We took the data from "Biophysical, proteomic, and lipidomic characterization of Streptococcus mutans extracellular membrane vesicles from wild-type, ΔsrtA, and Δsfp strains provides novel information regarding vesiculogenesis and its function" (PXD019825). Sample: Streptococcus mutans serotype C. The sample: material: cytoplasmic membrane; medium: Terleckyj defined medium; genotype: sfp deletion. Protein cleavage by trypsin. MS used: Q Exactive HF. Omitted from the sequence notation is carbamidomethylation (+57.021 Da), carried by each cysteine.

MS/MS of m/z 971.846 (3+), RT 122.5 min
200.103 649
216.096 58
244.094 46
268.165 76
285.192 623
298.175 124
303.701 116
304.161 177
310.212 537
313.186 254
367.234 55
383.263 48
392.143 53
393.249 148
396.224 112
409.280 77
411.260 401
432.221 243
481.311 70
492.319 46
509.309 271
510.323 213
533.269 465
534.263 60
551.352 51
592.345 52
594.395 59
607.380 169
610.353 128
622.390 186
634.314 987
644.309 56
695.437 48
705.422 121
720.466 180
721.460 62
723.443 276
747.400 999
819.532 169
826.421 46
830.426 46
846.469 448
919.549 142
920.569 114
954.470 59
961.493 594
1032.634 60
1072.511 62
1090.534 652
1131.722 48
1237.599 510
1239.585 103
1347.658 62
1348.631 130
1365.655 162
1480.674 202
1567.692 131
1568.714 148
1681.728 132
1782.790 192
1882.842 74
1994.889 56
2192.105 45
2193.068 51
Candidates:
1. AAGLPVITPVIVTNSDQFEDVLTTQER (prob. 99%)
Modified residues: none; Molecular formula: C128H209N33O44; Calculated mass: 2912.5131 Da; Observed mass: 2912.516 Da; Residues the ladder does not order: A1-G3, P5-V6, P9-V10, T13-S15, E26-R27
Peak annotations:
200.103 → b3
216.096 → TN internal
244.094 → DQ internal
268.165 → GLP internal
285.192 → a4
298.175 → TPV internal
304.161 → y2
310.212 → LPV internal
313.186 → b4
367.234 → GLPV internal
392.143 → FED internal
409.280 → PVIV internal
411.260 → PVIT internal
432.221 → y3
481.311 → a6
509.309 → b6
533.269 → y4
594.395 → a7
607.380 → PVITPV internal
622.390 → b7
634.314 → y5
705.422 → b8-H2O
723.443 → b8
747.400 → y6
846.469 → y7
919.549 → b10
961.493 → y8
1032.634 → b11
1072.511 → y9-H2O
1090.534 → y9
1131.722 → b12
1237.599 → y10
1347.658 → y11-H2O
1348.631 → y11-NH3
1365.655 → y11
1480.674 → y12
1782.790 → y15